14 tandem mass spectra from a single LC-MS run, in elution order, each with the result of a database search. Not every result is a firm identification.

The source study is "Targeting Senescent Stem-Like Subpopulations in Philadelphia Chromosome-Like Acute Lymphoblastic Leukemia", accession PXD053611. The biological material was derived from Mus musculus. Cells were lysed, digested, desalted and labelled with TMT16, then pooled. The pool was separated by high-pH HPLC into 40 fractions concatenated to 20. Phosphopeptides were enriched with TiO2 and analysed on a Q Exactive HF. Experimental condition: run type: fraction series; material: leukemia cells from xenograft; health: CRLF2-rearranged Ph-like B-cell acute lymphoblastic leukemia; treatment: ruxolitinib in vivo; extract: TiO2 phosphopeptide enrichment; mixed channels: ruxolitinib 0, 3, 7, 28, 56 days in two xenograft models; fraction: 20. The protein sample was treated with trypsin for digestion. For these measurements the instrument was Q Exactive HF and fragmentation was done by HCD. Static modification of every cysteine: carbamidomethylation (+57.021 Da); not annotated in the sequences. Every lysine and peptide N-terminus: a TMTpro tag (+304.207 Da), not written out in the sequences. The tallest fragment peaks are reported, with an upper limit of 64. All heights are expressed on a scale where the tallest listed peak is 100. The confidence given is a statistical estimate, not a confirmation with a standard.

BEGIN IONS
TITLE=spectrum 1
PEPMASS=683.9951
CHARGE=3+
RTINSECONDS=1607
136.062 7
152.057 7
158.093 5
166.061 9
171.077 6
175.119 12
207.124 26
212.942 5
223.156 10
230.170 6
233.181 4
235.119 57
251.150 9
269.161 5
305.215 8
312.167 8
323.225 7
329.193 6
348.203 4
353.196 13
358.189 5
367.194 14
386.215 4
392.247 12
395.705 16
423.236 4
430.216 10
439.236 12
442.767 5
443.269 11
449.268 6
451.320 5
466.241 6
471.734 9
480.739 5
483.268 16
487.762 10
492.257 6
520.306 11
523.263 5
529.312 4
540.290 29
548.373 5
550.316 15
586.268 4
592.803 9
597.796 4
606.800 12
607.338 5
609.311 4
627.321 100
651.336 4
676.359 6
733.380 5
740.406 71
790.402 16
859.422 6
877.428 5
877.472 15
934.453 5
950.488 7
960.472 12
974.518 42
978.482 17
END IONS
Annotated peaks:
627.321: y_7+
740.406: y_8+
235.119: internal PH
974.518: y_10+
540.290: y_6+
207.124: internal PH-CO
978.482: b_9-H3PO4+
483.268: y_5+
790.402: b_7-H3PO4+
877.472: y_9+
550.316: b_3+
439.236: y_9++
175.119: y_1+
606.800: b_11-H3PO4++
392.247: b_1+
487.762: y_10++
223.156: internal HI-CO
251.150: internal HI
305.215: whole tag
312.167: y_3-NH3+
676.359: b_5-H3PO4+
329.193: y_3+
449.268: b_2+
466.241: y_5-NH3+
492.257: internal PHISG
158.093: y_1-NH3+
877.428: b_8-H3PO4+
733.380: b_6-H3PO4+
607.338: b_4+
523.263: y_6-NH3+
348.203: internal PHI
609.311: y_7-H2O+
386.215: y_4+
651.336: precursor-H3PO4+++
Peptide matches: {"SGTGS[+79.9663]GGSTPHISGPGPGR": "98%"}

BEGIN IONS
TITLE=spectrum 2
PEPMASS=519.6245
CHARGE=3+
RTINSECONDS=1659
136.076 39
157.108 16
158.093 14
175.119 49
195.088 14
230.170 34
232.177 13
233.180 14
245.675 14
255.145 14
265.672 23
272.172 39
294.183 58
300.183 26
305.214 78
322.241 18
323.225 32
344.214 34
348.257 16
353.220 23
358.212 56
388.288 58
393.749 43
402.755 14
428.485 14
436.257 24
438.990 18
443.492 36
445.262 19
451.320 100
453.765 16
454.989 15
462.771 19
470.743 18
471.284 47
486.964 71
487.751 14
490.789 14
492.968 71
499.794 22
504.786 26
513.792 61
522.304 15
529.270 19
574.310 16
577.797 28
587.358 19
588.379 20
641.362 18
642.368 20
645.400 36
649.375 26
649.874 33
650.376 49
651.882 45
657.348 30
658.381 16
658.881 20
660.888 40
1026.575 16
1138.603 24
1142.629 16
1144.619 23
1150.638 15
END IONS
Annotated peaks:
305.214: whole tag
175.119: y_1+
272.172: y_2+
504.786: b_6++
157.108: y_1-H2O+
158.093: y_1-NH3+
255.145: y_2-NH3+
Peptide matches: {"RLGT[+79.9663]VPQFPR selected as M+2": "25%"}

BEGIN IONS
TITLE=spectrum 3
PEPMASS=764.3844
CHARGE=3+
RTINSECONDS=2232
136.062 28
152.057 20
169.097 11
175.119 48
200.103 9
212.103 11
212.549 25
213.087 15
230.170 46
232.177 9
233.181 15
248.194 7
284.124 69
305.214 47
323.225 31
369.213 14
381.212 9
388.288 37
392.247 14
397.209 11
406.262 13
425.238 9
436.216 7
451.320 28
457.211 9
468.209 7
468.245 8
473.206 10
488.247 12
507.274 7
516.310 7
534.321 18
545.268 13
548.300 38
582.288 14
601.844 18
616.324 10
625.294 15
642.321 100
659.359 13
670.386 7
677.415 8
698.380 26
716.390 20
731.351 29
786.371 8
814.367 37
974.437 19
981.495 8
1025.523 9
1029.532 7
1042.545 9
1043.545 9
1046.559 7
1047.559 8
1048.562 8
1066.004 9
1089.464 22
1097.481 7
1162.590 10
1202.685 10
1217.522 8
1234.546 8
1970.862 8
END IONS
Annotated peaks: no ion series assigned
Peptide matches: none found

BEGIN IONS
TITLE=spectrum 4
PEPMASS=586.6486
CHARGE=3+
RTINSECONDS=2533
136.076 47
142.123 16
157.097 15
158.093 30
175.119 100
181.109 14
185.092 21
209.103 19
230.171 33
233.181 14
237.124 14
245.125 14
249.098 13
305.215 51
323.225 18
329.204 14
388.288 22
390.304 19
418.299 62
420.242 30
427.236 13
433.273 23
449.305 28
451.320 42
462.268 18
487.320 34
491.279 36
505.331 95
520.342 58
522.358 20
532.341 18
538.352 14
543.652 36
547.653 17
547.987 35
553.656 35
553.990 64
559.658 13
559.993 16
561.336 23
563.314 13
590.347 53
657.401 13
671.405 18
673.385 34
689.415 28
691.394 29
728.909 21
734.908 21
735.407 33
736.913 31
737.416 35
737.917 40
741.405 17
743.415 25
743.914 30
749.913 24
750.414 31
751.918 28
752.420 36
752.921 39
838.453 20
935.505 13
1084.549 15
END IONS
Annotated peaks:
175.119: y_1+
505.331: b_2+
553.990: precursor-H3PO4+++ isotope
418.299: b_1+
305.215: whole tag
553.656: precursor-H3PO4+++
487.320: b_2-H2O+
158.093: y_1-NH3+
689.415: b_4+
561.336: y_5+
390.304: a_1+
462.268: y_4+
671.405: b_4-H2O+
245.125: y_2-NH3+
Peptide matches: {"LSPSPS[+79.9663]SRVTVSR selected as M+1": "40%", "LSPSPSS[+79.9663]RVTVSR selected as M+1": "40%", "LSPS[+79.9663]PSSRVTVSR selected as M+1": "10%"}
The doubt is over which residue is modified.

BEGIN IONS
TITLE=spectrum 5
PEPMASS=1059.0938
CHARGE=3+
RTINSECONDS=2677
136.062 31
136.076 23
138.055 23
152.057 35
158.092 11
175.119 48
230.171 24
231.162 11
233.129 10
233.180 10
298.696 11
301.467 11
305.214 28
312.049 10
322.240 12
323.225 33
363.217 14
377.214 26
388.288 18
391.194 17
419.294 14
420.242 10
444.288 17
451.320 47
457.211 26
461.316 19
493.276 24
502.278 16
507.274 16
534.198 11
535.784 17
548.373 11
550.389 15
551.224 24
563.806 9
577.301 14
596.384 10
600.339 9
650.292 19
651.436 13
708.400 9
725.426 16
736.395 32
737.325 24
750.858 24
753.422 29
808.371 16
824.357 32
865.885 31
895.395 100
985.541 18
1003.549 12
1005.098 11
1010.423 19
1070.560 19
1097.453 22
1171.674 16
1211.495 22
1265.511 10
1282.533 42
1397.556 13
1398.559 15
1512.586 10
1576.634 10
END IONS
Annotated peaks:
895.395: y_8+
175.119: y_1+
1282.533: y_12+
824.357: y_7+
736.395: b_3-NH3+
753.422: b_3+
305.214: whole tag
377.214: b_3++
737.325: y_6+
551.224: y_4+
136.076: imm. Y
1097.453: y_10+
1211.495: y_11+
1010.423: y_9+
650.292: y_5+
1070.560: b_6+
461.316: b_1+
535.784: b_6++
391.194: y_3+
507.274: b_5++
725.426: a_3+
1398.559: y_13+ isotope
1397.556: y_13+
231.162: b_1++
158.092: y_1-NH3+
534.198: y_4-NH3+
596.384: a_2+
1265.511: y_12-NH3+
1512.586: y_14+
Peptide matches: {"RYEPYGM[+15.9949]YS[+79.9663]DDDANSDASSVCSER selected as M+1": "80%", "RYEPYGM[+15.9949]Y[+79.9663]SDDDANSDASSVCSER selected as M+1": "15%"}
The doubt is over which residue is modified.

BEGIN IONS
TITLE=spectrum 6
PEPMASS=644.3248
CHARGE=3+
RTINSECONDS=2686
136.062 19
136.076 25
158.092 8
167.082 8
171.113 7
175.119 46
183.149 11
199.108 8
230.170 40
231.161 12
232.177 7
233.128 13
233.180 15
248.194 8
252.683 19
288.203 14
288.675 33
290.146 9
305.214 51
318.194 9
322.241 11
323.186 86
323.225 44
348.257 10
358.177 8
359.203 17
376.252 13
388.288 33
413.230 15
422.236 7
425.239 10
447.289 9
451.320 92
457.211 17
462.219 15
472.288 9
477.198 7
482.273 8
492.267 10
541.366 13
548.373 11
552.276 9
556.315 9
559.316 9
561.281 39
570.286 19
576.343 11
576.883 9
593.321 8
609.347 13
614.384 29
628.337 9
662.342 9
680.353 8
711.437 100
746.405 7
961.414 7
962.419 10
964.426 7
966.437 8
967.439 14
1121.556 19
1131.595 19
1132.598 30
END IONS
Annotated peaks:
711.437: y_3+
451.320: y_1+
323.186: b_3-H3PO4++
305.214: whole tag
561.281: b_7-H3PO4++
288.675: b_2++
614.384: y_2+
136.076: imm. Y
1121.556: b_7-H3PO4+
462.219: b_5-H2O++
231.161: b_1++
576.343: b_2+
559.316: b_2-NH3+
477.198: internal PTYD
422.236: b_5-H3PO4++
Peptide matches: {"RDS[+79.9663]PTYDPYK selected as M+1": "65%"}

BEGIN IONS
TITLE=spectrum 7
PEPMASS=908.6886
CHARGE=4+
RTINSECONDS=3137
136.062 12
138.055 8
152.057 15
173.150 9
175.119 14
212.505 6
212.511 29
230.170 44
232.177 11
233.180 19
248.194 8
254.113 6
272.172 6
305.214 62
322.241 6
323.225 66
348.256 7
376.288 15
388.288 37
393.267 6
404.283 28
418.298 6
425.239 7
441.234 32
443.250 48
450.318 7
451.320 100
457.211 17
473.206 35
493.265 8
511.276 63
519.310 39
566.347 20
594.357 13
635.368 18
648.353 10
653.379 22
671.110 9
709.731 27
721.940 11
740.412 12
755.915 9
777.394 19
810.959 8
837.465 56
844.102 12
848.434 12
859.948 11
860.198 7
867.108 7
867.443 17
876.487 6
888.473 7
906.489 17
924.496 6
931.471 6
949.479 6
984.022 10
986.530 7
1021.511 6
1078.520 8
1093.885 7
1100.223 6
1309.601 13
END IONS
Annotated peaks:
451.320: y_1+
305.214: whole tag
837.465: y_5+
519.310: b_2+
404.283: b_1+
653.379: y_3+
566.347: y_2+
777.394: b_4+
635.368: y_3-H2O+
906.489: y_6-H3PO4+
376.288: a_1+
1309.601: y_10-H3PO4+
848.434: b_5+
740.412: y_4+
648.353: b_3+
1021.511: y_7-H3PO4+
Peptide matches: {"VDEEAVEKKS[+79.9663]DGACDS[+79.9663]PSSDK selected as M+2": "90%"}

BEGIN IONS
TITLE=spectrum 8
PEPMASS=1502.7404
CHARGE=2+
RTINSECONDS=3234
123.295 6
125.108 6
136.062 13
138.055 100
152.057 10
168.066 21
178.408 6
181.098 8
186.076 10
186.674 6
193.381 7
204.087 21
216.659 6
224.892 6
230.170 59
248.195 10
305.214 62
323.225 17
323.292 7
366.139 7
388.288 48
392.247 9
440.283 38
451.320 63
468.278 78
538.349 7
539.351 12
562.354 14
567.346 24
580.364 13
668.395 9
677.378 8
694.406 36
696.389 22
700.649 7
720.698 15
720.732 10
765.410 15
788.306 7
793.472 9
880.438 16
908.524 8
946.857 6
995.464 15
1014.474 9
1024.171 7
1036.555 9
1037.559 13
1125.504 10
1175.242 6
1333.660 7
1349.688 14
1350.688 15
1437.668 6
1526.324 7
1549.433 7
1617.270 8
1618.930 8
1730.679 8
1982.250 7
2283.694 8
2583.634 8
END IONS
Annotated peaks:
468.278: b_1+
451.320: y_1+
305.214: whole tag
440.283: a_1+
694.406: y_3+
567.346: b_2+
696.389: b_3+
880.438: b_5-H3PO4+
1350.688: y_9+ isotope
995.464: b_6-H3PO4+
765.410: b_4-H3PO4+
562.354: y_2-H2O+
1349.688: y_9+
580.364: y_2+
1037.559: y_6+ isotope
539.351: a_2+
668.395: a_3+
1036.555: y_6+
793.472: y_4+
677.378: y_3-NH3+
Peptide matches: {"YVES[+79.9663]DDEKPTDENVNEK selected as M+1": "99%"}

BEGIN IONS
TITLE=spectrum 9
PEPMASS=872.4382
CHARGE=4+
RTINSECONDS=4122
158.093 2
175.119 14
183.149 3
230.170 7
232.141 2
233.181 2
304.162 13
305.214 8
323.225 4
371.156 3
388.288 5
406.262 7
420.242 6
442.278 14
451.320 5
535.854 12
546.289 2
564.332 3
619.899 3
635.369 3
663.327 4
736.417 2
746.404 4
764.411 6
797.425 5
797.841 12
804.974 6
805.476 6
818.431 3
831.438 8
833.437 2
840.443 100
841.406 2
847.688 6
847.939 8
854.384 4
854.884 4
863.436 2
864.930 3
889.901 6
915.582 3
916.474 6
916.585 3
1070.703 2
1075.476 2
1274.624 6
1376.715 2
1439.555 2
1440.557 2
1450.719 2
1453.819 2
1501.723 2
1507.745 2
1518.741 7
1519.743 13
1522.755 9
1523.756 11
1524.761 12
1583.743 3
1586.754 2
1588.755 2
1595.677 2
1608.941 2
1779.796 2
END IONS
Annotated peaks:
175.119: y_1+
442.278: y_4+
797.841: b_10++
535.854: y_7++
305.214: whole tag
805.476: y_13-H3PO4++ isotope
420.242: b_1+
889.901: b_12++
804.974: y_13-H3PO4++
854.884: b_11++ isotope
854.384: b_11++
663.327: b_3+
619.899: y_9-H3PO4++
371.156: internal PSGE
1608.941: y_13-H3PO4+
232.141: y_2+
158.093: y_1-NH3+
1070.703: y_7+
Peptide matches: {"DNEEREQNCDLAPSGEVS[+79.9663]PVKPLGR selected as M+2": "90%"}

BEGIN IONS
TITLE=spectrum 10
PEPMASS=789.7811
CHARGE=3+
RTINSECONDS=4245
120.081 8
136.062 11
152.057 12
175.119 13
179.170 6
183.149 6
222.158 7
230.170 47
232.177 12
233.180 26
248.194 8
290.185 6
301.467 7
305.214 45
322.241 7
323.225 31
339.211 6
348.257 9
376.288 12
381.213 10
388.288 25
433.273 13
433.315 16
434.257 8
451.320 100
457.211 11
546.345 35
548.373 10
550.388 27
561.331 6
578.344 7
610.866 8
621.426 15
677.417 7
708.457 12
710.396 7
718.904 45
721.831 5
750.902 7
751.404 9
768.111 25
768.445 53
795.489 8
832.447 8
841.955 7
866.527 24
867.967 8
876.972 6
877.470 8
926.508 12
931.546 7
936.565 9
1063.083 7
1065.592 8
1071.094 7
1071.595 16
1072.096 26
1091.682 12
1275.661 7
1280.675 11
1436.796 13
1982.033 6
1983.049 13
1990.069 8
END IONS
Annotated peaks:
451.320: y_1+
768.445: precursor-CH4SO+++ isotope
305.214: whole tag
550.388: y_2+
768.111: precursor-CH4SO+++
866.527: y_6+
621.426: y_3+
1436.796: b_7-CH4SO+
708.457: y_4+
1091.682: b_4-CH4SO+
751.404: b_7++ isotope
795.489: y_5+
578.344: b_4++
750.902: b_7++
Peptide matches: {"RKM[+15.9949]DETDASSAVK selected as M+1": "99%"}

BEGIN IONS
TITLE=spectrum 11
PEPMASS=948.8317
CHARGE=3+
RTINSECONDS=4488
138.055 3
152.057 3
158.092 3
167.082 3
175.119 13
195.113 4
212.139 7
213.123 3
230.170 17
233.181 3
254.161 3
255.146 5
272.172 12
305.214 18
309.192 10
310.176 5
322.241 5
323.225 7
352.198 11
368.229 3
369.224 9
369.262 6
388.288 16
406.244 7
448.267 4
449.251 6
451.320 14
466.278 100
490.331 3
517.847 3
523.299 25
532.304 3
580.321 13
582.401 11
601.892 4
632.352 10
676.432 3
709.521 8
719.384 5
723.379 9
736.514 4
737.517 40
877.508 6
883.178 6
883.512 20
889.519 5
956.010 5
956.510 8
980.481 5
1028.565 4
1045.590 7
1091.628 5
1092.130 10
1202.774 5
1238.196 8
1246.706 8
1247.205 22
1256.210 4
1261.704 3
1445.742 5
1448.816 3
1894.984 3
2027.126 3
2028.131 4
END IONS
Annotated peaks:
466.278: y_4+
737.517: b_1+
523.299: y_10-H3PO4++
305.214: whole tag
175.119: y_1+
272.172: y_2+
352.198: y_3-NH3+
632.352: y_6-H3PO4+
369.224: y_3+
723.379: y_14-H3PO4++
709.521: a_1+
1045.590: y_10-H3PO4+
369.262: b_1++
449.251: y_4-NH3+
1445.742: y_14-H3PO4+
1202.774: b_6-H3PO4+
255.146: y_2-NH3+
719.384: y_7-H3PO4+
448.267: y_4-H2O+
195.113: internal PP
2028.131: b_13+ isotope
601.892: b_6-H3PO4++
158.092: y_1-NH3+
517.847: b_4++
254.161: y_2-H2O+
2027.126: b_13+
Peptide matches: {"KPLSVS[+79.9663]PSTDGLRSPS[+79.9663]PPPR selected as M+1": "85%", "KPLSVS[+79.9663]PSTDGLRS[+79.9663]PSPPPR selected as M+1": "10%"}
The doubt is over which residue is modified.

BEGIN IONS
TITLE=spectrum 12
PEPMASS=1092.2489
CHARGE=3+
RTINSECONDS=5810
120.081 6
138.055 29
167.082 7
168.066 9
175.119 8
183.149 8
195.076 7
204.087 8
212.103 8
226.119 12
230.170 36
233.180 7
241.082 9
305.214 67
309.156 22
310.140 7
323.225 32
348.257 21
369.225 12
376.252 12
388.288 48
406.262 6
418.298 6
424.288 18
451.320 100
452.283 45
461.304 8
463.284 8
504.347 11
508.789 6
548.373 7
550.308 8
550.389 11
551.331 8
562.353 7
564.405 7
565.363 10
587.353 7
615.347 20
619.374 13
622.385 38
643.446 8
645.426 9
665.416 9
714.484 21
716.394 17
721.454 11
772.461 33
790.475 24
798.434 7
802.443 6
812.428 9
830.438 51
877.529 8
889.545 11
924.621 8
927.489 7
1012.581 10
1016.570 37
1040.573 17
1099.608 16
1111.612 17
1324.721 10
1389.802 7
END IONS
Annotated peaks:
451.320: y_1+
305.214: whole tag
830.438: b_4+
452.283: b_1+
622.385: y_3+
1016.570: y_7-H3PO4+
772.461: b_8++
790.475: y_5-H3PO4+
714.484: internal PIAK
615.347: b_2+
424.288: a_1+
1111.612: b_7+
716.394: b_3+
1040.573: b_6+
226.119: internal PQ
504.347: internal AK
721.454: y_4+
1012.581: a_6+
565.363: y_2+
812.428: b_4-H2O+
212.103: internal NP
643.446: internal KPI
924.621: internal PIAKPI
877.529: b_10++
927.489: b_5+
587.353: a_2+
802.443: a_4+
120.081: imm. F
508.789: y_7-H3PO4++
Peptide matches: {"FYTNPIAKPIPQT[+79.9663]PES[+79.9663]VGNK selected as M+1": "98%"}

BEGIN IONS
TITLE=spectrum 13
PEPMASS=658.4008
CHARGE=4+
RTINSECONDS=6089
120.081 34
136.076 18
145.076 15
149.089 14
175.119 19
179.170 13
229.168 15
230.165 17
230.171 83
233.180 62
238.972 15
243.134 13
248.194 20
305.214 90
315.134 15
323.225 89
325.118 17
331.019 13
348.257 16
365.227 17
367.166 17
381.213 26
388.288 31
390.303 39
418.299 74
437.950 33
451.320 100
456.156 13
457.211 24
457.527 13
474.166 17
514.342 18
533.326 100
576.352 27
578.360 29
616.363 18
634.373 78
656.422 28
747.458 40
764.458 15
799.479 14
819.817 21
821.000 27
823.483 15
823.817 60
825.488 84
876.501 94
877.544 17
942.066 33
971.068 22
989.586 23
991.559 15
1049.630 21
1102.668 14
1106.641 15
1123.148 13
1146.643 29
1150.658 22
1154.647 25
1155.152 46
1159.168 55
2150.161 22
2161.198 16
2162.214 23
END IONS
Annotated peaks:
533.326: b_2+
451.320: y_1+
876.501: b_5+
305.214: whole tag
634.373: b_3+
418.299: b_1+
747.458: b_4+
390.303: a_1+
437.950: y_6+++
942.066: y_11++
656.422: y_6++
821.000: y_9++
989.586: b_6+
2162.214: b_14-NH3+
616.363: b_3-H2O+
514.342: y_4++
877.544: y_10++
764.458: y_8++
1106.641: y_14++
1102.668: b_7+
Peptide matches: {"IDTIEIITDRQSGKK selected as M+1": "99%"}

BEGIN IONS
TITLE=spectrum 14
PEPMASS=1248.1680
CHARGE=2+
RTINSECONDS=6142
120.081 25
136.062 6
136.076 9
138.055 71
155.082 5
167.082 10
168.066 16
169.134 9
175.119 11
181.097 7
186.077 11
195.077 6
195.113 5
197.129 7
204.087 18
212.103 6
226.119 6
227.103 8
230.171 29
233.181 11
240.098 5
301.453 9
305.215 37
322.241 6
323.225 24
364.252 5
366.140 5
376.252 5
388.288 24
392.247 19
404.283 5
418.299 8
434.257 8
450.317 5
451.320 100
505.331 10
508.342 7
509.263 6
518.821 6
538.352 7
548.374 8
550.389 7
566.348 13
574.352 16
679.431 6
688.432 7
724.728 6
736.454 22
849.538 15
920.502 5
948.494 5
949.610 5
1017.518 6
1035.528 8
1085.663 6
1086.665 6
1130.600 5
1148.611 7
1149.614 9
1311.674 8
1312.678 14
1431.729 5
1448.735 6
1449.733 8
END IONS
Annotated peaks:
451.320: y_1+
305.215: whole tag
736.454: y_4+
392.247: b_1+
574.352: b_3-H3PO4+
849.538: y_5+
1312.678: b_10-H3PO4+ isotope
566.348: y_2+
505.331: b_2+
1149.614: b_9-H3PO4+ isotope
136.076: imm. Y
1449.733: b_11-H3PO4+ isotope
1035.528: b_8-H3PO4+
1311.674: b_10-H3PO4+
1148.611: b_9-H3PO4+
1448.735: b_11-H3PO4+
1086.665: y_7+ isotope
679.431: y_3+
1085.663: y_7+
948.494: b_7-H3PO4+
364.252: a_1+
Peptide matches: {"SLS[+79.9663]TSGESLYHVLGLDK selected as M+1": "75%", "SLST[+79.9663]SGESLYHVLGLDK selected as M+1": "10%"}
The doubt is over which residue is modified.